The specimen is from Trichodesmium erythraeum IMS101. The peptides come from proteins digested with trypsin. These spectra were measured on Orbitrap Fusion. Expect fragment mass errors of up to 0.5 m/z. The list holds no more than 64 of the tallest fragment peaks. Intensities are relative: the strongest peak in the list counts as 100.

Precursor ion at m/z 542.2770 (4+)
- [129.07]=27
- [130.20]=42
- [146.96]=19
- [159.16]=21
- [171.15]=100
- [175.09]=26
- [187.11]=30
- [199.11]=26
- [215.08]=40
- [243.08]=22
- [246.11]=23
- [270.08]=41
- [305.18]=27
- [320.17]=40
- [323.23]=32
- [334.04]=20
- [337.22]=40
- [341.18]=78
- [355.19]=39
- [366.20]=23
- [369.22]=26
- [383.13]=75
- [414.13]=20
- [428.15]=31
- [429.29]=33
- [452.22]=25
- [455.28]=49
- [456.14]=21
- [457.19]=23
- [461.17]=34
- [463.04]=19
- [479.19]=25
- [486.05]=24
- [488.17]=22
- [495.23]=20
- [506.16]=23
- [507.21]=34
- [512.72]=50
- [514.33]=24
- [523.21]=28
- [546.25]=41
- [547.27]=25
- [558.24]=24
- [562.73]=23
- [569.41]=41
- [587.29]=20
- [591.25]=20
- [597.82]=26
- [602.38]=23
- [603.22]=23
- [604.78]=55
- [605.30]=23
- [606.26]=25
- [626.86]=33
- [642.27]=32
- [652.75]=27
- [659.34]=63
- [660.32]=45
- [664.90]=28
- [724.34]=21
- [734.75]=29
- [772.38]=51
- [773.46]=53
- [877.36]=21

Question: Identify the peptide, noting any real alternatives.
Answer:
#1 LEPGDWFIANNHIIYHAR [99%]

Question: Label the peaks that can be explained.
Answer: immonium W 159.16, y1 175.09, a2 215.08, b2 243.08, y2 246.11, y3-NH3 366.20, a4 369.22, y3 383.13, y7(2+) 455.28, y4 546.25, y9(2+) 569.41, y10(2+) 604.78, y16(3+) or y5-NH3 642.27, y5 659.34, y12(2+) 734.75, y6 772.38

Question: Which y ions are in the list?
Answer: y1, y2, y3, y4, y5, y6, y7, y9, y10 and y12.

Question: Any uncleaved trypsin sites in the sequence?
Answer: The peptide contains none.